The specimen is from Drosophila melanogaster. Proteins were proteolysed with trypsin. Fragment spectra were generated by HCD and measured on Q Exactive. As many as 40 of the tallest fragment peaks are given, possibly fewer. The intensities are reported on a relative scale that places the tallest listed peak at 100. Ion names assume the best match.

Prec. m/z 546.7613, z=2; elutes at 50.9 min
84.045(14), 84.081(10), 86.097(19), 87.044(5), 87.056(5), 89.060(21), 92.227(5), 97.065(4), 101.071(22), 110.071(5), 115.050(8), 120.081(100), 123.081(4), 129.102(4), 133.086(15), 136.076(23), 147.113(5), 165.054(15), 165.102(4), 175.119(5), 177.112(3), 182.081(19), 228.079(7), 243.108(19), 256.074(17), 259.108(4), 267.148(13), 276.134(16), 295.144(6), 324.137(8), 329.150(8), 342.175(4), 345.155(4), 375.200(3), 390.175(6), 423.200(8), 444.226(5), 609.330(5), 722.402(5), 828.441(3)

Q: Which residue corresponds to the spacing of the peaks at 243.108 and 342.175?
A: The difference is 99.067, which corresponds to valine (V), residue mass 99.068.

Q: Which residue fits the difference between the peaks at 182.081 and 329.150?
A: The interval measures 147.069 and matches phenylalanine (F), residue mass 147.068.

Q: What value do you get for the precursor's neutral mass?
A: That works out to 1091.508 Da: (m/z − 1.00728) × 2.

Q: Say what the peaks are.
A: 182.081 y1 | 329.150 y2 | 115.050 b2 | 243.108 b3 | 342.175 b4 | 87.056 a2 | 267.148 FF-CO internal | 276.134 FQ internal | 295.144 FF internal | 375.200 QVF internal | 423.200 FQF internal | 84.045 imm. Q-NH3 | 101.071 imm. Q | 120.081 imm. F | 136.076 imm. Y

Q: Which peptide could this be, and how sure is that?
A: GGQVFQFFY - confident, 98%

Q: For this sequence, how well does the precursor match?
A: Calculation gives m/z 546.7611, hence an error of +0.4 ppm.

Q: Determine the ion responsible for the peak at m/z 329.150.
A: m/z 329.150, ion y2, the last 2 residues (FY), charge 1+.

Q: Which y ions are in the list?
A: y1 and y2.